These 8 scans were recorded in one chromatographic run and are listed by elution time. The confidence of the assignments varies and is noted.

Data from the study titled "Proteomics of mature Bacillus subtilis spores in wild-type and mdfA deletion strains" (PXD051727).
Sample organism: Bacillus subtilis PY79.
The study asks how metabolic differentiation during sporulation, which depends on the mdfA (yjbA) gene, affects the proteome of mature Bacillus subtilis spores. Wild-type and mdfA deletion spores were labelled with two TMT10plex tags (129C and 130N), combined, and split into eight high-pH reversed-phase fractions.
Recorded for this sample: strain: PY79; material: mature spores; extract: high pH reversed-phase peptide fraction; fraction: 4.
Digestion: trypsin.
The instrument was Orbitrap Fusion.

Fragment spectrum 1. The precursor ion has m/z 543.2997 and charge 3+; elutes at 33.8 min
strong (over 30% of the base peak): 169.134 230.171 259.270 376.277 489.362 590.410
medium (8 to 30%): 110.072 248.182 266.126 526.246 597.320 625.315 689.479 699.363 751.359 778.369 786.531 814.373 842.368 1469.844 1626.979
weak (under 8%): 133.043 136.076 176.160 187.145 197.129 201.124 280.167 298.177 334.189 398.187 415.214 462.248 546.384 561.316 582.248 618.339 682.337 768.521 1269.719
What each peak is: 376.277 is y1; 489.362 is y2; 590.410 is y3; 689.479 is y4; 786.531 is y5; 398.187 is b3; 526.246 is b4; 625.315 is b5; 682.337 is b6; 842.368 is b7; 768.521 is y5-18; 197.129 is b2-64; 334.189 is b3-64; 462.248 is b4-64; 561.316 is b5-64; 618.339 is b6-64; 778.369 is b7-64; 597.320 is a5; 814.373 is a7; 201.124 is internal-VT; 266.126 is internal-HQ; 280.167 is internal-PVT-18; 298.177 is internal-PVT; 110.072 is immonium H; 133.043 is immonium C(cam); 230.171 is whole tag
Best match: LM[Oxidation]HQVGC[Carbamidomethyl]PVTIK[TMT6plex]
Conf.: 0.98
Other candidates: none in contention
Calculated monoisotopic mass: 1626.8789 Da; Error: -1.0 ppm; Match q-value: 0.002; Protein: Homoserine dehydrogenase (hom, P19582); Protein's organism: Bacillus subtilis; Precursor neutral mass: 1626.877 Da; Stretches of unproven order: L1-H3

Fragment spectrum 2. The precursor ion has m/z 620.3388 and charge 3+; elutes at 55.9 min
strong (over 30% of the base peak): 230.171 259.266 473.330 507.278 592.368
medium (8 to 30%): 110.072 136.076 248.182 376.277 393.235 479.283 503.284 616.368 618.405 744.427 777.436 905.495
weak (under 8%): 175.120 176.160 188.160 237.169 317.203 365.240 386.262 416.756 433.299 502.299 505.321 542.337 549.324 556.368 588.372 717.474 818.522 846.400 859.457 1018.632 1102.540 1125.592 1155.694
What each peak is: 376.277 is y1; 473.330 is y2; 237.169 is y2^2; 317.203 is b1; 503.284 is b2; 616.368 is b3; 744.427 is b4; 859.457 is b5; 1102.540 is b7; 588.372 is a3; 230.171 is whole tag
Best match: [TMT6plex]-SWLQN[Deamidated]ENANVPK[TMT6plex]
Conf.: 0.90
Other candidates: [TMT6plex]-SWLQNEN[Deamidated]ANVPK[TMT6plex] (0.05)
Calculated monoisotopic mass: 1857.9991 Da; Error: -2.4 ppm; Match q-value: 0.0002; Protein: Phosphoserine aminotransferase (serC, P80862); Protein's organism: Bacillus subtilis; Precursor neutral mass: 1857.995 Da; Stretches of unproven order: E6-N7, A8-V10

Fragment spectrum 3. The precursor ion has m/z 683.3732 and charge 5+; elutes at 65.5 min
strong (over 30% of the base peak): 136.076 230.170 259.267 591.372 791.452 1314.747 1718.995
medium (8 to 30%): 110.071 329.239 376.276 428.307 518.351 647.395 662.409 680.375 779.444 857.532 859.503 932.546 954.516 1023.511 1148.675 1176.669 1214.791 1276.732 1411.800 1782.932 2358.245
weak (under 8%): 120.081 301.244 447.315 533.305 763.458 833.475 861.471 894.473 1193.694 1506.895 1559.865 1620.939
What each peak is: 376.276 is y1; 447.315 is y2; 518.351 is y3; 647.395 is y4; 857.532 is y6; 1214.791 is y7; 1506.895 is y9; 1620.939 is y10; 859.503 is y11^2; 329.239 is b1; 428.307 is b2; 591.372 is b3; 662.409 is b4; 791.452 is b5; 954.516 is b6; 301.244 is a1; 763.458 is a5; 861.471 is internal-PNYEK[TMT6plex]; 110.071 is immonium H; 136.076 is immonium Y; 230.170 is whole tag
Best match: [TMT6plex]-VVYAEYVSEATNHPNYEK[TMT6plex]PIEAAK[TMT6plex] at M+3
Conf.: 0.90
Other candidates: [TMT6plex]-VVYAEYVSEATN[Deamidated]HPNYEK[TMT6plex]PIEAAK[TMT6plex] at M+2 (0.05)
Calculated monoisotopic mass: 3408.8174 Da; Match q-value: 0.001; Protein: Thiol peroxidase (tpx, P80864); Protein's organism: Bacillus subtilis; Precursor neutral mass: 3411.830 Da (M+3 peak); Stretches of unproven order: V7-H13, Y16-E17, P19-I20

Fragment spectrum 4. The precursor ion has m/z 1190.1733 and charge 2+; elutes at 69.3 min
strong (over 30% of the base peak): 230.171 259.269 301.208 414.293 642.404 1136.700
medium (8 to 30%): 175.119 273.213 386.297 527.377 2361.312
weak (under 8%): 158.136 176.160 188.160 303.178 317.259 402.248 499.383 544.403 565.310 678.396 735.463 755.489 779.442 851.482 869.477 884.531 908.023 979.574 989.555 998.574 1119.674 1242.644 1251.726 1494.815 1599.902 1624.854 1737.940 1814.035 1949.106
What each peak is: 175.119 is y1; 303.178 is y2; 402.248 is y3; 565.310 is y4; 678.396 is y5; 779.442 is y6; 1136.700 is y7; 1251.726 is y8; 1494.815 is y10; 301.208 is b1; 414.293 is b2; 527.377 is b3; 642.404 is b4; 755.489 is b5; 884.531 is b6; 998.574 is b7; 1242.644 is b9; 1599.902 is b10; 1814.035 is b12; 1119.674 is y7-17; 273.213 is a1; 386.297 is a2; 499.383 is a3; 735.463 is internal-K[TMT6plex]TLY; 230.171 is whole tag
Best match: [TMT6plex]-ALIDIENEDK[TMT6plex]TLYVQR at M+1
Conf.: 0.99
Other candidates: none in contention
Calculated monoisotopic mass: 2377.3259 Da; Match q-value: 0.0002; Protein: Iron-sulfur cluster assembly protein SufD (sufD, O32165); Protein's organism: Bacillus subtilis; Precursor neutral mass: 2378.332 Da (M+1 peak); Stretches of unproven order: none

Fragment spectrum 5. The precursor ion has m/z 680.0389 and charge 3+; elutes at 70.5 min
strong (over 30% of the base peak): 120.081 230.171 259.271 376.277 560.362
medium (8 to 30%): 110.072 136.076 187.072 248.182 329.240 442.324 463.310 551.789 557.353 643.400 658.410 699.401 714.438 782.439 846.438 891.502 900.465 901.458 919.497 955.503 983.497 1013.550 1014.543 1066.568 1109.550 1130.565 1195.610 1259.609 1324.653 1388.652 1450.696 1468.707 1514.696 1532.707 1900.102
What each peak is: 376.277 is y1; 463.310 is y2; 560.362 is y3; 329.240 is b1; 442.324 is b2; 557.353 is b3; 900.465 is b7; 1013.550 is b8; 643.400 is y4-64; 714.438 is y5-64; 846.438 is y14-17^2; 120.081 is immonium F; 230.171 is whole tag
Best match: [TMT6plex]-VIDGNN[Deamidated]GLFVAM[Oxidation]PSK[TMT6plex] at M+1
Conf.: 0.70
Other candidates: [TMT6plex]-VIDGN[Deamidated]NGLFVAM[Oxidation]PSK[TMT6plex] at M+1 (0.10); [TMT6plex]-VIDGN[Deamidated]N[Deamidated]GLFVAM[Oxidation]PSK[TMT6plex] (0.05)
Protein: Putative septation protein SpoVG (spoVG, P28015); Protein's organism: Bacillus subtilis; Precursor neutral mass: 2037.095 Da (M+1 peak)

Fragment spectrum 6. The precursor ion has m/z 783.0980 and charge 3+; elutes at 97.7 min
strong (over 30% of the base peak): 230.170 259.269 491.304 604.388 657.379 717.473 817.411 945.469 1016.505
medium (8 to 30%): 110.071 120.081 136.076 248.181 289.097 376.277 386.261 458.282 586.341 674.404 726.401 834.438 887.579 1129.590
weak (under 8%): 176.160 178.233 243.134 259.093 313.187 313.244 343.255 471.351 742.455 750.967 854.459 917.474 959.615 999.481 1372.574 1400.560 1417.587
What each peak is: 491.304 is y2; 604.388 is y3; 717.473 is y4; 887.579 is y6; 343.255 is b1; 458.282 is b2; 586.341 is b3; 657.379 is b4; 817.411 is b5; 945.469 is b6; 1016.505 is b7; 1129.590 is b8; 999.481 is b7-17; 917.474 is a6; 243.134 is internal-LE; 259.093 is internal-EE; 289.097 is internal-C[Carbamidomethyl]Q; 313.187 is internal-QAL; 471.351 is internal-IK[TMT6plex]; 230.170 is whole tag
Best match: [TMT6plex]-IDQAC[Carbamidomethyl]QALEEAGILIK[TMT6plex]D at M+2
Conf.: 0.99
Other candidates: none in contention
Calculated monoisotopic mass: 2344.2714 Da; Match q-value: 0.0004; Protein: Transcription repressor NadR (nadR, P39667); Protein's organism: Bacillus subtilis; Precursor neutral mass: 2346.272 Da (M+2 peak); Stretches of unproven order: E9-A11, G12-I13, K16-D17

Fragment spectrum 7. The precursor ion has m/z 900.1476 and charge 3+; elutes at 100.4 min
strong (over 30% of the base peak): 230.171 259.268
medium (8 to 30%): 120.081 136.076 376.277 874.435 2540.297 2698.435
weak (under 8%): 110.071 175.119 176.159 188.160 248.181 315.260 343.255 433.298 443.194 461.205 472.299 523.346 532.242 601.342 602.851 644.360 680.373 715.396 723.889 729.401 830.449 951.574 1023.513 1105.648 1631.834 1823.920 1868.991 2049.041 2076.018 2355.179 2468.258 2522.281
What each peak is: 376.277 is y1; 523.346 is y2; 951.574 is y6; 1868.991 is y15; 343.255 is b1; 472.299 is b2; 601.342 is b3; 729.401 is b4; 830.449 is b5; 315.260 is a1; 2698.435 is precursor; 120.081 is immonium F; 230.171 is whole tag
Best match: [TMT6plex]-IEEQTPVGVLEADDLSEVFK[TMT6plex], carrying a sodium ion in place of a proton (+21.982 Da) at an undetermined site
Conf.: 0.40
Other candidates: none in contention
Precursor neutral mass: 2697.421 Da

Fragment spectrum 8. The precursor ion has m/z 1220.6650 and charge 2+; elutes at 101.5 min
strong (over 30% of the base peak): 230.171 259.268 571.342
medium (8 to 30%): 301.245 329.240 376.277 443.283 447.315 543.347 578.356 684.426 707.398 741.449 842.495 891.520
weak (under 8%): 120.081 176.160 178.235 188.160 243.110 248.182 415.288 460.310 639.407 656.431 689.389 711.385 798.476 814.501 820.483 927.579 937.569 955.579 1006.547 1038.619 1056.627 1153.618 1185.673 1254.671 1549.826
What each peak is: 376.277 is y1; 447.315 is y2; 578.356 is y3; 707.398 is y4; 820.483 is y5; 891.520 is y6; 1006.547 is y7; 1153.618 is y8; 1254.671 is y9; 329.240 is b1; 443.283 is b2; 571.342 is b3; 684.426 is b4; 741.449 is b5; 842.495 is b6; 955.579 is b7; 1056.627 is b8; 1185.673 is b9; 689.389 is y4-18; 937.569 is b7-18; 1038.619 is b8-18; 301.245 is a1; 415.288 is a2; 543.347 is a3; 656.431 is a4; 814.501 is a6; 243.110 is internal-NQ; 120.081 is immonium F; 230.171 is whole tag
Best match: [TMT6plex]-VNQIGTLTETFDAIEMAK[TMT6plex] at M+1
Conf.: 0.99
Other candidates: none in contention
Calculated monoisotopic mass: 2438.3133 Da; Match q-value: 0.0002; Protein: Enolase (eno, P37869); Protein's organism: Bacillus subtilis; Precursor neutral mass: 2439.315 Da (M+1 peak); Stretches of unproven order: none